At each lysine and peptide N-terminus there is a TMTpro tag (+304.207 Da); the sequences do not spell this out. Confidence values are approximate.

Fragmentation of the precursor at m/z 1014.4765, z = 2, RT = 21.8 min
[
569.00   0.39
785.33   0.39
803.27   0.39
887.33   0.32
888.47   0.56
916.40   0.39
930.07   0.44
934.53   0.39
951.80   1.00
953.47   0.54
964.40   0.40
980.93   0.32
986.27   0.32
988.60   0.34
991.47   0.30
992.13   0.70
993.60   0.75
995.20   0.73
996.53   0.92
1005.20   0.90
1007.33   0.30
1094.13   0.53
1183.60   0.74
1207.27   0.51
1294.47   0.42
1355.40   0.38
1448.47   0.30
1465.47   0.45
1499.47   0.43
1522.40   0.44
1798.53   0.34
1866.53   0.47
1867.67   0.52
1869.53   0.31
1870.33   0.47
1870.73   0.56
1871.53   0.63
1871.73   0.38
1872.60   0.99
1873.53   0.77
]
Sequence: GGSGGGGSISGGGYGSGGGS(-18.01)GGR (confidence 15%); GGSGGGGSISGGGYGS(-18.01)GGGSGGR (confidence 15%); another sequence or form (confidence 70%)
Positional isomers that this scan does not fully resolve.
Fragment annotation (first sequence):
[
569.00   0.39 [unassigned]
785.33   0.39 [unassigned]
803.27   0.39 [b8-H2O]
887.33   0.32 [unassigned]
888.47   0.56 [unassigned]
916.40   0.39 [unassigned]
930.07   0.44 [unassigned]
934.53   0.39 [unassigned]
951.80   1.00 [unassigned]
953.47   0.54 [unassigned]
964.40   0.40 [unassigned]
980.93   0.32 [unassigned]
986.27   0.32 [unassigned]
988.60   0.34 [unassigned]
991.47   0.30 [unassigned]
992.13   0.70 [unassigned]
993.60   0.75 [unassigned]
995.20   0.73 [unassigned]
996.53   0.92 [unassigned]
1005.20   0.90 [parent-H2O^2]
1007.33   0.30 [y13]
1094.13   0.53 [y14]
1183.60   0.74 [unassigned]
1207.27   0.51 [y15]
1294.47   0.42 [y16]
1355.40   0.38 [b14]
1448.47   0.30 [y19-NH3]
1465.47   0.45 [y19]
1499.47   0.43 [b16]
1522.40   0.44 [y20]
1798.53   0.34 [unassigned]
1866.53   0.47 [unassigned]
1867.67   0.52 [unassigned]
1869.53   0.31 [unassigned]
1870.33   0.47 [unassigned]
1870.73   0.56 [unassigned]
1871.53   0.63 [unassigned]
1871.73   0.38 [unassigned]
1872.60   0.99 [unassigned]
1873.53   0.77 [unassigned]
]

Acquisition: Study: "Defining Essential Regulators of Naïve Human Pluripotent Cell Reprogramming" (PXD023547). Sample from Homo sapiens. Sample conditions: material: pluripotent stem cell chromatin; extract: anti-PCGF3+5 chromatin immunoprecipitation (RIME). Digestion was done with trypsin. Note that the data were acquired on Orbitrap Fusion Lumos with CID fragmentation. Expect fragment mass errors of up to 0.5 m/z.